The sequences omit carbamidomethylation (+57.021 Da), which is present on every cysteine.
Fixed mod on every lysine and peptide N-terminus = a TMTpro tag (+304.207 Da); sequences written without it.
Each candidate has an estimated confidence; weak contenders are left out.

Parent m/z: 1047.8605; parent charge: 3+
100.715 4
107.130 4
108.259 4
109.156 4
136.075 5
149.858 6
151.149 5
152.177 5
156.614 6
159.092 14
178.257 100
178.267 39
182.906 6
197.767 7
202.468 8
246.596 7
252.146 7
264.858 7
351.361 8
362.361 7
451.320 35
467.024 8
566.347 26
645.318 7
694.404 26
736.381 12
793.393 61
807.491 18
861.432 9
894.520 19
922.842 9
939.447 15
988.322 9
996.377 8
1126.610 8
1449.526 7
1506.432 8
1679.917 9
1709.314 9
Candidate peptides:
- FREFLETQDDYEPSWSLQDK - highly likely
Mods: only the fixed ones
Elemental formula: C130[13C]14H211N29[15N]4O45
Bonds covered: 8 of 19
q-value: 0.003
From protein: ADP-ribosylation factor GTPase-activating protein 1 (Arfgap1, Q9EPJ9)
Observed mass: 3140.560 Da
Residues the ladder does not order: F1-E6, T7-D10, Y11-E12, P13-W15
Annotation:
793.393 b(10) 2+
451.320 y(1)
694.404 y(3)
566.347 y(2)
894.520 y(5)
807.491 y(4)
939.447 b(12) 2+
159.092 imm. W
1126.610 b(6)
136.075 imm. Y

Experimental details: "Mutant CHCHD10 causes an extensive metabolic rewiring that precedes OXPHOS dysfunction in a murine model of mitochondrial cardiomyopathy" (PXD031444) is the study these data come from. Organism of origin: Mus musculus. Sample conditions: material: heart. Digested with trypsin. Spectra from Orbitrap Fusion Lumos, fragmentation method HCD.